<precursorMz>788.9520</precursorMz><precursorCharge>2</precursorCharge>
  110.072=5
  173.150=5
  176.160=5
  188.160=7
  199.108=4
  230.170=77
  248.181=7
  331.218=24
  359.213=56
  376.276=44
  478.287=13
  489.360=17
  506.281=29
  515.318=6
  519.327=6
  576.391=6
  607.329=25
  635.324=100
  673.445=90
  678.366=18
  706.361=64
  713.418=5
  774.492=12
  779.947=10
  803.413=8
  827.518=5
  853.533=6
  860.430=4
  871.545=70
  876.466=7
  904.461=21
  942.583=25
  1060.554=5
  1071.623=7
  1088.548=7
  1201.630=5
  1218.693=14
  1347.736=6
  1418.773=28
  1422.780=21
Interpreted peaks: {"b(3)": 635.324, "y(4)": 673.445, "tag ion": 230.170, "y(6)": 871.545, "b(4)": 706.361, "b(1)": 359.213, "y(1)": 376.276, "b(2)": 506.281, "y(7)": 942.583, "a(3)": 607.329, "a(1)": 331.218, "b(6)": 904.461, "a(4)": 678.366, "y(2)": 489.360, "y(9)": 1218.693, "a(2)": 478.287, "y(5)": 774.492, "parent-H2O++": 779.947, "b(5)": 803.413, "b(8)": 1088.548, "a(6)": 876.466, "y(8)": 1071.623, "y(3)": 576.391, "y(6)-H2O": 853.533, "b(9)": 1201.630, "a(8)": 1060.554, "int(PT)": 199.108}
Putative IDs:
- [TMT6plex]-EFEAPTPSLK[TMT6plex] | very strong, 99%
Modifications: a TMT 6/10/11-plex tag on the N-terminus and a TMT 6/10/11-plex tag on K10; Calculated mass: 1575.8914 Da; Precursor error: -1.2 ppm; Bond coverage: 9 of 9; Neutral mass: 1575.889 Da; Stretches of unproven order: none

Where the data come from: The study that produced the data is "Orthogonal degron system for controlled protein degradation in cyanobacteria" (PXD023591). Material from Synechococcus elongatus PCC 7942 = FACHB-805 was analysed. Experimental condition: strain: PCC 7942; method: TMT labelling, nanoLC-MS/MS Q Exactive HF-X, HCD DDA; mixed conditions: uninduced, 2 h induced, 4 h induced degron system (3 replicates each). The peptides result from digestion with trypsin.